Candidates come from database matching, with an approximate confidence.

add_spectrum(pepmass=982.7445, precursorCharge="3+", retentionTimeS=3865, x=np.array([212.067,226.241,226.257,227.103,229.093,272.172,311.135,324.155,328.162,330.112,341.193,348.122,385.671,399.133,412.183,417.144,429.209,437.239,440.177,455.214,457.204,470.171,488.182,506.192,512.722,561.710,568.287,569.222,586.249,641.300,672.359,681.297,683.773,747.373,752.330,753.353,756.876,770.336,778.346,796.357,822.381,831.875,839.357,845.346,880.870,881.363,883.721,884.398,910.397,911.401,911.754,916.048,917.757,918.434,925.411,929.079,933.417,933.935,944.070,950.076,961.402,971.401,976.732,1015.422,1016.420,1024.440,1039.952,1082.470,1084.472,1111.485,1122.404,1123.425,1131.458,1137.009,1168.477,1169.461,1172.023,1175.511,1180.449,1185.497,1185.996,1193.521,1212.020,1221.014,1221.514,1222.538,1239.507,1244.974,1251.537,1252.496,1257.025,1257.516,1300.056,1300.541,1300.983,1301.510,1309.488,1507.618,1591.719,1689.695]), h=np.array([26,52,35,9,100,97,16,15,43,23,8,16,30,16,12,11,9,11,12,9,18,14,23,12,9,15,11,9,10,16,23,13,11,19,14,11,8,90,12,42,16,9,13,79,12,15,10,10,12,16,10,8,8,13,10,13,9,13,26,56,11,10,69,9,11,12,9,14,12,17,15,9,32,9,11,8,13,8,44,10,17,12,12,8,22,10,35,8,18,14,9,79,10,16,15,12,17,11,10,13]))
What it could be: {"EAM[Oxidation]SAASDGNHVAPPELMGQS[Phospho]PPHS[Phospho]PR": 0.90}
Modifications: oxidation on M3, phosphorylation on S21 and phosphorylation on S25 | Matched intensity: 52% | Bonds covered: 12 of 26
Fragment ions:
227.103 → internal PE
272.172 → y2
324.155 → internal PPE
330.112 → b3-H2O
341.193 → y3-H3PO4
348.122 → b3
385.671 → y6^2
417.144 → b4-H2O
437.239 → internal PPEL
488.182 → b5-H2O
506.192 → b5
512.722 → y9-H3PO4^2
561.710 → y9^2
672.359 → y6-H3PO4
683.773 → y11^2
752.330 → y6-H2O
770.336 → y6
796.357 → y14-H3PO4^2
831.875 → y15-H3PO4^2
839.357 → y7-H3PO4
845.346 → y14^2
880.870 → y15^2
916.048 → y25^3
950.076 → p-H3PO4^3
961.402 → p-CH4SO^3
976.732 → p-H2O^3
1024.440 → y9-H3PO4
1039.952 → b21-H3PO4^2
1084.472 → y19^2
1122.404 → y9
1137.009 → b23-H3PO4^2
1168.477 → b12-H2O
1169.461 → b12-NH3
1172.023 → y22-H3PO4^2
1185.497 → y21^2
1185.996 → b23^2
1193.521 → b13-CH4SO
1221.014 → y22^2
1221.514 → y22^2 13C
1239.507 → b13-H2O
1257.516 → b13
1300.056 → y24^2
1591.719 → y14-H3PO4
1689.695 → y14

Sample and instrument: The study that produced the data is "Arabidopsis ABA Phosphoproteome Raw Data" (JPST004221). The specimen is from Arabidopsis thaliana. Sample details: strain: Col-0; genotype: wild type; material: root; treatment: abscisic acid (ABA); dose: 50 µM; time: 0 min; extract: phosphopeptide enrichment (HAMMOC). Enzyme: trypsin. Fragmentation: HCD; instrument: Q Exactive.